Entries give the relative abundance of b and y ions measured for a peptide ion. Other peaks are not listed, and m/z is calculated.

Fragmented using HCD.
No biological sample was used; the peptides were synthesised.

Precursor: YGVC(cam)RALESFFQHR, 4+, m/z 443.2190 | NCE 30
156.59(62) y2(2+)
175.12(369) y1
220.62(19) y3(2+)
221.09(153) b2
294.16(218) y4(2+)
312.18(450) y2
320.16(12) b3
367.69(154) y5(2+)
411.21(190) y6(2+)
430.89(14) y10(3+)
440.24(730) y3
475.23(45) b8(2+)
475.73(73) y7(2+)
484.24(80) y11(3+)
517.26(119) y12(3+)
518.75(49) b9(2+)
532.27(11) y8(2+)
536.27(325) y13(3+)
587.30(1000) y4
592.28(12) b10(2+)
636.29(14) b5
645.84(48) y10(2+)
707.33(21) b6
725.85(622) y11(2+)
734.37(266) y5
821.41(410) y6
949.46(44) b8
950.45(133) y7
1036.49(51) b9
1063.53(13) y8
1134.57(11) y9
1183.56(12) b10

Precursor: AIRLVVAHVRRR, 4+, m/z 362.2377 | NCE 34
171.12(117) b3(2+)
175.12(1000) y1
185.13(84) b2
227.66(29) b4(2+)
241.82(26) y5(3+)
265.50(52) y6(3+)
293.70(71) y4(2+)
298.52(42) y7(3+)
341.23(717) b3
362.23(233) y5(2+)
397.75(588) y6(2+)
421.27(168) y10(3+)
447.28(520) y7(2+)
454.31(394) b4
458.97(276) y11(3+)
496.81(93) y8(2+)
553.38(368) b5
652.45(79) b6

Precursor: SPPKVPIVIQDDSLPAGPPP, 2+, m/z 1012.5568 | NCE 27
213.12(308) y2
310.18(1000) y3
367.20(166) y4
509.31(178) b5
535.29(718) y6
719.45(68) b7
818.51(54) b8
920.51(38) y18(2+)
931.60(96) b9
955.03(50) b19(2+)
1093.52(35) y11
1289.71(77) b12
1489.83(339) b14
1657.92(68) b16
1714.94(210) b17

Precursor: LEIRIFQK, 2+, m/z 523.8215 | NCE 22
147.11(278) y1
243.13(213) b2
275.17(100) y2
356.22(21) b3
402.76(1000) y6(2+)
422.24(52) y3
450.77(183) b7(2+)
467.28(137) y7(2+)
512.32(50) b4
535.32(39) y4
625.40(93) b5
691.42(45) y5
772.47(230) b6
804.51(158) y6
900.53(465) b7
933.55(22) y7

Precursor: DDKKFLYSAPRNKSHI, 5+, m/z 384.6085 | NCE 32
132.10(142) y1
231.06(127) b2
244.13(44) b4(2+)
269.16(284) y2
284.50(57) y7(3+)
308.18(23) y8(3+)
317.66(32) b5(2+)
333.17(20) b8(3+)
337.19(35) y9(3+)
356.19(128) y3
359.16(25) b3
374.21(116) b6(2+)
377.72(36) y6(2+)
391.54(29) y10(3+)
426.25(1000) y7(2+)
455.74(51) b7(2+)
461.76(196) y8(2+)
487.25(64) b4
499.25(37) b8(2+)
505.28(551) y9(2+)
586.81(172) y10(2+)
598.33(18) y5
634.32(69) b5
643.35(21) y11(2+)
747.40(39) b6
851.48(39) y7
922.52(9) y8
1009.55(10) y9

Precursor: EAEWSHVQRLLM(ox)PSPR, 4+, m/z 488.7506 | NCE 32
175.12(267) y1
201.09(61) b2
228.63(60) y4(2+)
272.17(286) y2
359.20(70) y3
450.59(741) y11(3+)
456.26(698) y4
479.60(1000) y12(3+)
493.28(94) y8(2+)
541.62(685) y13(3+)
557.31(933) y9(2+)
584.64(255) y14(3+)
593.29(72) b15(3+)
603.29(101) y5
606.85(757) y10(2+)
608.32(152) y15(3+)
675.38(414) y11(2+)
716.38(53) y6
718.89(338) y12(2+)

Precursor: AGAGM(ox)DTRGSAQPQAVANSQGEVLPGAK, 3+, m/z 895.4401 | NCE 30
129.07(18) b2
147.11(22) y1
200.10(33) b3
218.15(27) y2
257.12(12) b4
275.17(54) y3
372.22(1000) y4
404.16(14) b5
460.70(23) b10(2+)
485.31(177) y5
493.27(5) y10(2+)
496.22(34) b11(2+)
519.19(18) b6
550.29(5) y11(2+)
560.25(225) b12(2+)
584.38(79) y6
585.81(5) y12(2+)
608.77(95) b13(2+)
635.34(5) y13(2+)
672.80(235) b14(2+)
708.32(416) b15(2+)
713.42(25) y7
757.85(113) b16(2+)
770.44(171) y8
776.34(27) b8
783.42(184) y16(2+)
793.37(36) b17(2+)
833.36(8) b9
850.39(8) b18(2+)
893.91(20) b19(2+)
898.50(75) y9
920.39(48) b10
957.94(7) b20(2+)
985.53(129) y10
991.43(116) b11
1050.97(16) b22(2+)
1083.57(29) y22(2+)
1099.57(191) y11
1119.48(614) b12
1157.05(9) b24(2+)
1170.61(280) y12
1269.68(102) y13
1340.72(78) y14
1344.60(29) b14
1415.63(37) b15
1468.78(6) y15
1514.70(40) b16
1565.83(26) y16
1585.74(19) b17

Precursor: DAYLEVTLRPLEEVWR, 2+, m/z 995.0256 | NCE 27
175.12(230) y1
350.13(130) b3
460.27(182) y3
463.22(63) b4
542.80(31) y8(2+)
589.31(239) y4
592.26(108) b5
599.34(24) y9(2+)
691.33(47) b6
699.40(306) y11(2+)
763.92(27) y12(2+)
792.38(24) b7
901.99(40) y14(2+)
928.49(276) y7
937.51(1000) y15(2+)
1061.56(154) b9
1271.70(25) b11
1298.72(26) y10
1400.74(141) b12
1529.78(129) b13
1628.85(57) b14
1814.93(104) b15

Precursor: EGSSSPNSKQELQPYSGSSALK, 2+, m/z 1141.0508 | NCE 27
147.11(28) y1
260.20(49) y2
274.10(9) b3
331.23(35) y3
418.27(69) y4
448.17(21) b5
505.30(44) y5
562.32(110) y6
649.35(154) y7
659.26(22) b7
686.82(9) b13(2+)
746.30(16) b8
768.41(10) y14(2+)
811.92(12) y15(2+)
812.41(50) y8
816.88(12) b15(2+)
874.39(77) b9
888.91(8) b17(2+)
909.47(1000) y9
917.47(357) y17(2+)
960.99(118) y18(2+)
975.94(8) b19(2+)
1002.45(91) b10
1004.50(57) y19(2+)
1011.46(23) b20(2+)
1037.53(158) y10
1048.02(56) y20(2+)
1068.00(44) b21(2+)
1076.53(99) y21(2+)
1131.49(109) b11
1150.61(142) y11
1244.58(141) b12
1279.65(119) y12
1372.63(344) b13
1407.71(139) y13
1469.69(10) b14
1535.81(48) y14
1622.84(48) y15
1632.75(32) b15
1719.78(25) b16
1736.88(20) y16
1833.93(47) y17

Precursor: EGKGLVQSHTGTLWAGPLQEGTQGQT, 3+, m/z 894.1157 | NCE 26
120.07(111) y1
248.12(242) y2
305.15(135) y3
315.17(53) b3
433.20(203) y4
485.27(140) b5
584.34(166) b6
591.27(132) y6
598.31(88) b12(2+)
654.85(412) b13(2+)
712.40(78) b7
720.32(165) y7
747.89(572) b14(2+)
783.41(1000) b15(2+)
811.92(644) b16(2+)
848.37(126) y8
860.44(194) b17(2+)
916.99(358) b18(2+)
936.49(81) b9
981.02(501) b19(2+)
1037.54(199) b10
1045.54(251) b20(2+)
1058.51(159) y10
1074.05(229) b21(2+)
1094.56(62) b11
1098.54(102) y21(2+)
1115.53(469) y11
1124.57(405) b22(2+)
1186.57(166) y12
1188.60(356) b23(2+)
1195.61(132) b12
1217.11(125) b24(2+)
1281.14(78) b25(2+)
1308.69(168) b13
1372.65(93) y13
1494.77(126) b14
1565.81(141) b15
1622.83(68) b16